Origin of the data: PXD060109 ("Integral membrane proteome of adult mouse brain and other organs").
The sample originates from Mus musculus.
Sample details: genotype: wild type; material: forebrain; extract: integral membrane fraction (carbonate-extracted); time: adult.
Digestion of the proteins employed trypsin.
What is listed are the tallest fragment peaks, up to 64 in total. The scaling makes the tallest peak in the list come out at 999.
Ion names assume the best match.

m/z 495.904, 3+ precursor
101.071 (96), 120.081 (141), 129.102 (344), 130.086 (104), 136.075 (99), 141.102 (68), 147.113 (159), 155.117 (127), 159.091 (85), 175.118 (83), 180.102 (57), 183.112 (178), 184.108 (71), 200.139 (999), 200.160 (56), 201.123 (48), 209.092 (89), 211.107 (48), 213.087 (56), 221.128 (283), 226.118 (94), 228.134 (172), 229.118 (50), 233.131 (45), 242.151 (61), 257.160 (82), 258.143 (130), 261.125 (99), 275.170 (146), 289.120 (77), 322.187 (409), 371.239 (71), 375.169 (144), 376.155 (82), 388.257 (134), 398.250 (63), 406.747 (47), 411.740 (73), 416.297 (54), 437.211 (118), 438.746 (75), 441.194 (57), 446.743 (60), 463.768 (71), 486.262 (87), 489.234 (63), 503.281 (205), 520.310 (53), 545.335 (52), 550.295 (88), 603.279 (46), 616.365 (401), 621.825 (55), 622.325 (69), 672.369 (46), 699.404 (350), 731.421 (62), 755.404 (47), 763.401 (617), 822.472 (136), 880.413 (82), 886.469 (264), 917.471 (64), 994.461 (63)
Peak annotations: y1 +R at 175.118 | y2 +F at 322.187 | y3 +D at 437.211 | y4 +I at 550.295 | y8 at 880.413 | y9 +N at 994.461 | a2 at 221.128 | Imm-F at 120.081
Top candidate: TFDKNGDGTIDFR
Reliability: 0.90
Modifications: none
Chemical formula: C64H96N18O23
Neutral mass: 1484.690 Da
Stretches of unproven order: T1-K4, G6-T9
Another precursor seems to contribute: NLM(ox)IDIQK/2 at m/z 495.77, with y1 at 147.113 | b2 at 228.134 | y2 at 275.170 | b3 at 375.169 | y3 at 388.257 | y4 at 503.281 | b5 at 603.279 | y5 at 616.365 | y6 at 763.401